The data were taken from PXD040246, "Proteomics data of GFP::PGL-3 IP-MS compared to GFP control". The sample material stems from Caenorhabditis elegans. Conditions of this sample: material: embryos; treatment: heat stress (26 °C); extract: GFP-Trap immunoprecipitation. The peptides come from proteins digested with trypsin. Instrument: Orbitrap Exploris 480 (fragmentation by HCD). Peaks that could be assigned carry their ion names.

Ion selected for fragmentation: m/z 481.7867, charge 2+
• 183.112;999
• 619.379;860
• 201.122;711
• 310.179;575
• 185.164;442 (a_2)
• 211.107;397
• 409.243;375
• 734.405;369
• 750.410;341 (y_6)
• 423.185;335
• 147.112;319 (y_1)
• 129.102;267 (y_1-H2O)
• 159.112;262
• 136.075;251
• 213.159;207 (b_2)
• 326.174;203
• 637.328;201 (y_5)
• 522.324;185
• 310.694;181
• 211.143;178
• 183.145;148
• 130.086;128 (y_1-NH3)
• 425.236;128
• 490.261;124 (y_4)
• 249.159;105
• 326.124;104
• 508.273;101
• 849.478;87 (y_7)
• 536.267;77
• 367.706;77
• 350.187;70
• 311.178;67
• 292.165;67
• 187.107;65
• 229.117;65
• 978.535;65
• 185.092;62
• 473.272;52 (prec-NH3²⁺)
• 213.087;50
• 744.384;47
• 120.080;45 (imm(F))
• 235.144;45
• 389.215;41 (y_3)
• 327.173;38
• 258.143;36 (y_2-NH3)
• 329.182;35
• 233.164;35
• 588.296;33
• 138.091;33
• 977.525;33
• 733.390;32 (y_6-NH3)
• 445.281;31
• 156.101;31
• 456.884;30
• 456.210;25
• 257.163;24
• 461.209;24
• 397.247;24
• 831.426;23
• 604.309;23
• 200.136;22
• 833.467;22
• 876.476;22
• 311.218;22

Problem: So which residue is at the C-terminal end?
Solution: K, lysine.

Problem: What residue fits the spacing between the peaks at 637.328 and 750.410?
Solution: For a gap of 113.082, the match is leucine or isoleucine (L/I), with residue mass 113.084.

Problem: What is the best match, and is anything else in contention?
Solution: IVIFTNQK
Confidence in the match: very high